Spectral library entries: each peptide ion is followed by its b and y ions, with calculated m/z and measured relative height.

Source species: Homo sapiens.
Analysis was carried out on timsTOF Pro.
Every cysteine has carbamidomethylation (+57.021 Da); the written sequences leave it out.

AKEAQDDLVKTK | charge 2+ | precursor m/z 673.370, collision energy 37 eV
946.520 ... 100 <y8>;
818.462 ... 92 <y7>;
400.219 ... 84 <b4>;
329.182 ... 52 <b3>;
528.278 ... 44 <b5>;
1199.627 ... 22 <b11>;
643.305 ... 15 <b6>;
703.435 ... 15 <y6>

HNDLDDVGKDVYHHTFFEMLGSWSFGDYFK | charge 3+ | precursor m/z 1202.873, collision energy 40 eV
823.371 ... 100 <b14^2>;
809.342 ... 94 <b7>;
710.274 ... 73 <b6>;
457.245 ... 71 <y3>;
1207.547 ... 71 <b20^2>;
595.247 ... 65 <b5>;
480.220 ... 63 <b4>;
1049.972 ... 53 <y17^2>;
981.443 ... 49 <y16^2>;
1109.486 ... 47 <b10>;
776.361 ... 45 <y6>;
1208.554 ... 43 <b11>;
1118.501 ... 22 <y18^2>

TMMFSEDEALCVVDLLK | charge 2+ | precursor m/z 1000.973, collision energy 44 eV
511.204 ... 100 <b4>;
364.136 ... 68 <b3>;
373.281 ... 49 <y3>;
260.197 ... 47 <y2>;
488.308 ... 41 <y4>;
587.376 ... 37 <y5>;
727.279 ... 35 <b6>;
233.095 ... 34 <b2>;
1030.597 ... 27 <y9>;
846.475 ... 27 <y7>;
959.559 ... 25 <y8>;
1490.741 ... 22 <y13>;
598.236 ... 21 <b5>;
971.349 ... 18 <b8>;
1042.386 ... 17 <b9>;
1274.666 ... 16 <y11>;
686.445 ... 15 <y6>;
842.306 ... 14 <b7>;
1155.470 ... 6 <b10>;
1159.639 ... 6 <y10>

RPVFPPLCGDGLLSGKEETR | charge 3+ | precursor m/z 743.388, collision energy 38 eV
500.298 ... 100 <b4>;
299.179 ... 42 <b5^2>;
806.400 ... 40 <y7>;
353.230 ... 37 <b3>;
360.188 ... 37 <y6^2>;
598.798 ... 35 <b11^2>;
276.167 ... 34 <y2>;
631.323 ... 31 <y12^2>;
711.338 ... 27 <y13^2>;
807.488 ... 26 <b7>;
545.299 ... 25 <y10^2>;
460.246 ... 24 <y8^2>;
534.252 ... 23 <y4>;
719.368 ... 20 <y6>;
1196.588 ... 20 <b11>;
938.467 ... 19 <y17^2>;
404.247 ... 17 <b7^2>;
484.263 ... 17 <b8^2>;
1261.638 ... 16 <y12>;
919.484 ... 15 <y8>;
403.704 ... 15 <y7^2>;
570.287 ... 14 <b10^2>;
1309.672 ... 14 <b12>;
864.933 ... 11 <y16^2>;
912.477 ... 11 <b17^2>;
405.209 ... 10 <y3>;
512.773 ... 10 <b9^2>;
1089.590 ... 10 <y10>;
1204.617 ... 10 <y11>;
1036.528 ... 9 <y19^2>;
597.351 ... 5 <b5>;
655.340 ... 5 <b12^2>;
967.518 ... 5 <b8>

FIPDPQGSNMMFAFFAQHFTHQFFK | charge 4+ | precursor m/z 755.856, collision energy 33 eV
828.410 ... 100 <y13^2>;
546.275 ... 89 <y8^2>;
645.823 ... 85 <y10^2>;
1162.032 ... 84 <y19^2>;
901.944 ... 76 <y14^2>;
441.250 ... 71 <y3>;
1033.966 ... 71 <b18^2>;
719.357 ... 65 <y11^2>;
755.372 ... 57 <b7>;
967.464 ... 53 <y15^2>;
473.239 ... 51 <b4>;
956.447 ... 45 <b9>;
1087.488 ... 40 <b10>;
294.181 ... 38 <y2>;
807.415 ... 36 <y6>;
706.367 ... 35 <y5>;
954.483 ... 30 <y7>;
1032.984 ... 30 <y16^2>;
1219.601 ... 25 <y9>;
1090.006 ... 22 <y17^2>;
1091.542 ... 22 <y8>;
1274.588 ... 21 <y21^2>;
698.351 ... 11 <b6>;
261.160 ... 10 <b2>;
569.308 ... 10 <y4>;
792.891 ... 10 <y12^2>;
1226.062 ... 10 <y20^2>

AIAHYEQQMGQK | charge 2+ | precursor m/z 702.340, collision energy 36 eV
556.288 ... 100 <b5>;
941.448 ... 80 <b8>;
393.224 ... 76 <b4>;
256.166 ... 71 <b3>;
332.193 ... 70 <y3>;
848.393 ... 68 <y7>;
463.233 ... 62 <y4>;
1257.568 ... 57 <b11>;
719.350 ... 55 <y6>;
1129.510 ... 40 <b10>;
275.171 ... 38 <y2>;
1072.488 ... 36 <b9>;
1148.515 ... 36 <y9>;
591.292 ... 35 <y5>;
1011.456 ... 30 <y8>;
813.389 ... 19 <b7>;
685.330 ... 10 <b6>

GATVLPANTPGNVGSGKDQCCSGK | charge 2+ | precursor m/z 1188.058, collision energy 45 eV
204.134 ... 100 <y2>;
611.228 ... 100 <y5>;
1192.632 ... 94 <b13>;
825.446 ... 84 <b9>;
442.266 ... 77 <b5>;
1039.430 ... 77 <y9>;
610.356 ... 60 <b7>;
724.399 ... 53 <b8>;
854.313 ... 53 <y7>;
329.182 ... 52 <b4>;
291.166 ... 47 <y3>;
1550.669 ... 35 <y15>;
739.286 ... 16 <y6>;
1282.551 ... 16 <y12>;
1453.616 ... 16 <y14>

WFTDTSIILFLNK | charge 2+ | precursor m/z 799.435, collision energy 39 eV
374.240 ... 100 <y3>;
964.477 ... 100 <b8>;
435.203 ... 66 <b3>;
521.308 ... 64 <y4>;
634.392 ... 62 <y5>;
1077.562 ... 60 <b9>;
334.155 ... 59 <b2>;
947.592 ... 57 <y8>;
261.156 ... 48 <y2>;
550.230 ... 45 <b4>;
860.560 ... 41 <y7>;
1264.715 ... 40 <y11>;
747.476 ... 34 <y6>;
1411.783 ... 17 <y12>

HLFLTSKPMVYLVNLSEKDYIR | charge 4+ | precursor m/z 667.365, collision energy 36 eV
910.463 ... 100 <y7>;
1137.590 ... 58 <y9>;
618.833 ... 57 <y10^2>;
511.303 ... 52 <b4>;
398.219 ... 51 <b3>;
659.355 ... 50 <b11^2>;
823.431 ... 47 <y6>;
251.150 ... 46 <b2>;
512.277 ... 42 <y8^2>;
806.441 ... 42 <y13^2>;
451.266 ... 40 <y3>;
462.769 ... 40 <b8^2>;
920.487 ... 39 <y15^2>;
675.375 ... 38 <y11^2>;
566.293 ... 37 <y4>;
694.388 ... 35 <y5>;
699.382 ... 33 <b6>;
984.535 ... 33 <y16^2>;
528.289 ... 32 <b9^2>;
577.823 ... 31 <b10^2>;
756.906 ... 30 <y12^2>;
822.453 ... 29 <b14^2>;
569.299 ... 27 <y9^2>;
1023.547 ... 27 <y8>;
612.350 ... 26 <b5>;
347.698 ... 26 <y5^2>;
715.897 ... 25 <b12^2>;
414.242 ... 24 <b7^2>;
412.219 ... 24 <y6^2>;
827.477 ... 20 <b7>;
1135.117 ... 18 <y19^2>;
1512.806 ... 15 <y12>;
1028.051 ... 15 <y17^2>;
1246.667 ... 14 <b21^2>;
1236.658 ... 13 <y10>;
455.735 ... 13 <y7^2>;
871.961 ... 13 <y14^2>;
765.431 ... 12 <b13^2>;
922.511 ... 11 <b16^2>;
1349.742 ... 7 <y11>;
1078.575 ... 5 <y18^2>